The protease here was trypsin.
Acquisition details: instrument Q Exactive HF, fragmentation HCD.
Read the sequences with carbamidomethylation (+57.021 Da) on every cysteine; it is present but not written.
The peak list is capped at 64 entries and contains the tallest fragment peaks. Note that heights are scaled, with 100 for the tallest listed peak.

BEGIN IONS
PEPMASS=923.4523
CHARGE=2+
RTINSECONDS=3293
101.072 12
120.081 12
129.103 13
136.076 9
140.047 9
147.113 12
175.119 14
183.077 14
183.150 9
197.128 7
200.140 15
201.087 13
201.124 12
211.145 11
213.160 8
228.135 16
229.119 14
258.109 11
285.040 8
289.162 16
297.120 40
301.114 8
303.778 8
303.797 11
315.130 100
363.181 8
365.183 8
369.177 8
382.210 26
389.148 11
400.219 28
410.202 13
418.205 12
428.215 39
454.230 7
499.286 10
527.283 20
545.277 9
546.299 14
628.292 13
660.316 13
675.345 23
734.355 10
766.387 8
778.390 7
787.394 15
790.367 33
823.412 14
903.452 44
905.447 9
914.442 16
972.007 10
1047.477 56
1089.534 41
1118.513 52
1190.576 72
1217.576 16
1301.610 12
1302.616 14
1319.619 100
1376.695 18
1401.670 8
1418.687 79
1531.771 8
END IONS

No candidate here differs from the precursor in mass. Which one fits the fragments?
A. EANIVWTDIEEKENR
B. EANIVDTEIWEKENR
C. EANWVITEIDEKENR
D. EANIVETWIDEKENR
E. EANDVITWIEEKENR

Final answer: D, EANIVETWIDEKENR.

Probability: 0.99
Fragment assignments:
ion	m/z
y(1)	175.119
y(2)	289.162
y(3)	418.205
y(4)	546.299
y(5)	675.345
y(6)	790.367
y(7)	903.452
y(8)	1089.534
y(9)	1190.576
y(10)	1319.619
y(10)++	660.316
y(11)	1418.687
y(12)	1531.771
y(12)++	766.387
y(13)++	823.412
b(2)	201.087
b(3)	315.130
b(4)	428.215
b(5)	527.283
y(10)-H2O	1301.610
y(11)-NH3	1401.670
b(2)-H2O	183.077
b(3)-H2O	297.120
b(4)-H2O	410.202
a(4)	400.219
a(5)	499.286
precursor-H2O++	914.442
int. NI-CO	200.140
int. VE-CO	201.124
int. IV	213.160
int. NI	228.135
int. VE	229.119
y(10)-H2O M+1	1302.616